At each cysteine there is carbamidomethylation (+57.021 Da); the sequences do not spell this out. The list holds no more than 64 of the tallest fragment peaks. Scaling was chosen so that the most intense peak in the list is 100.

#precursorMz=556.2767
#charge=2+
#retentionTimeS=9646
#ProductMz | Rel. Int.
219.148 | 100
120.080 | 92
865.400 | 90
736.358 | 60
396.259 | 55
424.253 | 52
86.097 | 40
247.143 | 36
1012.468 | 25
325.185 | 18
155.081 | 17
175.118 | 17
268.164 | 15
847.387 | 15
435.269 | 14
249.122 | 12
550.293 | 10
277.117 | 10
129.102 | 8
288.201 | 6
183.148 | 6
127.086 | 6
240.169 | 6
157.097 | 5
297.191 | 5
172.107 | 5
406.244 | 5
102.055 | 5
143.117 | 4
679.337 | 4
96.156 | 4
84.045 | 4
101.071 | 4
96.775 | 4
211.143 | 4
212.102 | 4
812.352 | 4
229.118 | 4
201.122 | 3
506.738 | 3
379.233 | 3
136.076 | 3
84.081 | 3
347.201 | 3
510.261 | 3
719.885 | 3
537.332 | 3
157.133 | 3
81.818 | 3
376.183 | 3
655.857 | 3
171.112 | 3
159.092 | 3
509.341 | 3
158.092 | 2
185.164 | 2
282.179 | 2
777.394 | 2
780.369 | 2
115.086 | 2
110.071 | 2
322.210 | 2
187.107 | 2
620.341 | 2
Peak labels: {"175.118": "y1", "288.201": "y2", "435.269": "y3", "550.293": "y4", "679.337": "y5", "736.358": "y6", "865.400": "y7", "1012.468": "y8", "506.738": "y8++", "247.143": "b2", "376.183": "b3", "158.092": "y1-NH3", "847.387": "y7-H2O", "219.148": "a2", "249.122": "internal-FE-CO", "277.117": "internal-FE", "84.045": "immonium E-H2O", "86.097": "immonium L/I", "102.055": "immonium E", "120.080": "immonium F"}
Candidates, best first:
1. VFEGEDFLR (99%)
Chemical formula: C51H74N12O16
Calculated monoisotopic mass: 1110.5346 Da
Precursor error: +3.8 ppm
Share of listed intensity explained: 65%
Bonds covered: 8 of 8
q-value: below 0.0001
Measured neutral mass: 1110.539 Da
Residues the ladder does not order: none

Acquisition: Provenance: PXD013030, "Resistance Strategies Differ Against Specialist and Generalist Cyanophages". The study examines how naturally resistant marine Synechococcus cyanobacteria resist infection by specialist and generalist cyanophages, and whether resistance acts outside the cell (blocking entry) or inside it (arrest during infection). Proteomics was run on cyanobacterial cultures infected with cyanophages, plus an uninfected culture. The sample: organism: Synechococcus; treatment: cyanophage infection. Protease for the digest: trypsin. The instrument was Q Exactive, and the fragmentation method was HCD.